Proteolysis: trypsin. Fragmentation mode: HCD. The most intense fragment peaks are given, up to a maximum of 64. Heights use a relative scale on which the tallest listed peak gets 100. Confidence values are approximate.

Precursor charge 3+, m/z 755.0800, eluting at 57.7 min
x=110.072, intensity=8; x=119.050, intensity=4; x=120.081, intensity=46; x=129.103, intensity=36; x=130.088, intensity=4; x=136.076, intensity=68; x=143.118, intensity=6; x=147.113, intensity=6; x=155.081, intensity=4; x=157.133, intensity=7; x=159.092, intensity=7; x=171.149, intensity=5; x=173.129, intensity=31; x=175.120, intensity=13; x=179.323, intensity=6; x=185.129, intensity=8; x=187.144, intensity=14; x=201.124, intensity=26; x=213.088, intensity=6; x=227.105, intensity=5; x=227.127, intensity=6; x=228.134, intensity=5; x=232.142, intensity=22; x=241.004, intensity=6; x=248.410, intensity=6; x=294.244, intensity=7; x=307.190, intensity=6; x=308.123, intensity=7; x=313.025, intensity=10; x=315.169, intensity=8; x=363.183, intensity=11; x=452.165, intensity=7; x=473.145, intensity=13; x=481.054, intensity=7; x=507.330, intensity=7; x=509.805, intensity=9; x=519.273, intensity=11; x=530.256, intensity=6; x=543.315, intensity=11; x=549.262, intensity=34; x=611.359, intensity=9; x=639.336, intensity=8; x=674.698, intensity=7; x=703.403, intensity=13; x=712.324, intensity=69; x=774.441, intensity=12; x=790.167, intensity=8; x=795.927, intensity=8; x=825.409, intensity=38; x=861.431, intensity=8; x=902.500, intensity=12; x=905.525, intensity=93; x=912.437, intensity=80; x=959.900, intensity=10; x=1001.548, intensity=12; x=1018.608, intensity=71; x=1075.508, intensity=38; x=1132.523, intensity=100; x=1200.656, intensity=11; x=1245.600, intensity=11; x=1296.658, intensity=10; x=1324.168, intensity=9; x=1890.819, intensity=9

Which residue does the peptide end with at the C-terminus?
Arginine, written R.

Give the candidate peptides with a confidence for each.
  LAVKAAFFGLLGYSLYWMGR, probability 0.99

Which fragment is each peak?
imm. F at 120.081; imm. Y at 136.076; a2 at 157.133; imm. W at 159.092; internal-SL-CO at 173.129; y1 at 175.120; b2 at 185.129; internal-SL at 201.124; y2 at 232.142; internal-GYS at 308.123; y3 at 363.183; b10++ at 509.805; y4 at 549.262; y5 at 712.324; y6 at 825.409; b9 at 905.525; y7 at 912.437; b10 at 1018.608; y8 at 1075.508; y9 at 1132.523; y10 at 1245.600

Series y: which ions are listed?
y1, y2, y3, y4, y5, y6, y7, y8, y9 and y10.

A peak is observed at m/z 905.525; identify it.
m/z 905.525 is due to b9, that is, the first 9 residues (LAVKAAFFG), charge 1+.

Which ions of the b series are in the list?
b2, b9 and b10.